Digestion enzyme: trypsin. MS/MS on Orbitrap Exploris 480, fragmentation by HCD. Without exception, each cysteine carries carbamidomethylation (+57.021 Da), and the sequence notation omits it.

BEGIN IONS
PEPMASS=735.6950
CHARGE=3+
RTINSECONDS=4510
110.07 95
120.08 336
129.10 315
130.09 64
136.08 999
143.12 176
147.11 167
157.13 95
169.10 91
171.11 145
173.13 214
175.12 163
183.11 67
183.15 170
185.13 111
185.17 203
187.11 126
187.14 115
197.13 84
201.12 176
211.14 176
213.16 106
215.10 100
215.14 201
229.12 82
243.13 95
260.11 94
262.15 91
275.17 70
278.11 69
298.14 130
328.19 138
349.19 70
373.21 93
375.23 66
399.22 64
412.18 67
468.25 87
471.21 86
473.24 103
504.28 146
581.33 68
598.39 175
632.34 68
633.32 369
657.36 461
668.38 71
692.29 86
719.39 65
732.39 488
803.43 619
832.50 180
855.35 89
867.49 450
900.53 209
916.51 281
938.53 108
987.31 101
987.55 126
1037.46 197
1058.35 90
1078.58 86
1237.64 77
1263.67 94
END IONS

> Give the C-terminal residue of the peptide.
R = arginine.

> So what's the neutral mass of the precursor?
First m/z − 1.00728, then × 3: 2204.063 Da.

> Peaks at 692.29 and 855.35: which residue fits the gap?
A residue mass of 163.06, that of tyrosine (Y), matches the observed gap of 163.06.

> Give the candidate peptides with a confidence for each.
YGGVEADYLSYAIAVEELSR
Posterior probability: 99%
Alternative assignments: none close

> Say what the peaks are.
mz,ion
136.08,imm Y
175.12,y1
262.15,y2
278.11,b3
375.23,y3
504.28,y4
633.32,y5
692.29,b7
732.39,y6
803.43,y7
855.35,b8
916.51,y8
987.55,y9
1037.46,b10-H2O
1237.64,y11

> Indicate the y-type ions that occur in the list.
y1, y2, y3, y4, y5, y6, y7, y8, y9 and y11.

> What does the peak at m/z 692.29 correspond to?
m/z 692.29 is assigned as b7, that is, the first 7 residues (YGGVEAD), charge 1+.

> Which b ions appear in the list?
b3, b7 and b8.

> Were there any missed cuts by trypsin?
The peptide contains none.